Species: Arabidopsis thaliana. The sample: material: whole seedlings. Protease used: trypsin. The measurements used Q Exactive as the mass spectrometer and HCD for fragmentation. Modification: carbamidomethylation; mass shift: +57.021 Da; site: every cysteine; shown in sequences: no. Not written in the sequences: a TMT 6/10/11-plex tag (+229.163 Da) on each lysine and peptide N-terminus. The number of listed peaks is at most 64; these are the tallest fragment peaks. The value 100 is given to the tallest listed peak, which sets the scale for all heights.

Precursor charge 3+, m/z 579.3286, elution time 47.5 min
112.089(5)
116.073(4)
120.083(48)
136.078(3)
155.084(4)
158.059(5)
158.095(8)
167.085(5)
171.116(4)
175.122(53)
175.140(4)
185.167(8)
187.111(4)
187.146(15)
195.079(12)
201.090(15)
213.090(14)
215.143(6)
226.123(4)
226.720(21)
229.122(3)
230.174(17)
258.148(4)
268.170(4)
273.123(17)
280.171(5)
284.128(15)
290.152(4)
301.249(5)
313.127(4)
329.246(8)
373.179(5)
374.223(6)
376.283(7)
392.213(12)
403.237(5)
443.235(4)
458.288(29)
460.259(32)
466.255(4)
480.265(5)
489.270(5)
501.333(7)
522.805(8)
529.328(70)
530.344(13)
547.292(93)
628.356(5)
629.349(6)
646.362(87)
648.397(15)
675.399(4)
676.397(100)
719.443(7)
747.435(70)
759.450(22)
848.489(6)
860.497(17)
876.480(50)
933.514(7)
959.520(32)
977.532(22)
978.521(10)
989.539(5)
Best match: VEAFAETLVSGLDR
Est. probability: 99%
Chemical formula: C74[13C]4H127N18[15N]O25
Theoretical neutral mass: 1734.9355 Da
Cleavages seen: 13 of 13
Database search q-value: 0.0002
Protein match: PsbP domain-containing protein 3, chloroplastic (PPD3, Q9S720)
Residues: 152-165
Measured neutral mass: 1734.964 Da
Peak identities: immonium R-17 at 112.09, immonium F at 120.08, y1-17 at 158.10, internal GL at 171.12, y1 at 175.12, internal VS at 187.11, internal TL-28 at 187.15, internal EA at 201.09, internal TL at 215.14, internal LD at 229.12, cleaved tag at 230.17, internal SGL at 258.15, y2-17 at 273.12, y2 at 290.15, a1 at 301.25, b1 at 329.25, internal SGLD at 373.18, y3 at 403.24, y4-17 at 443.24, b2 at 458.29, y4 at 460.26, a3 at 501.33, b3 at 529.33, y5 at 547.29, y6-18 at 628.36, y6 at 646.36, a4 at 648.40, b4 at 676.40, a5 at 719.44, b5 at 747.44, y7 at 759.45, a6 at 848.49, y8 at 860.50, b6 at 876.48, b7-18 at 959.52, b7 at 977.53, b7 isotope at 978.52, y9 at 989.54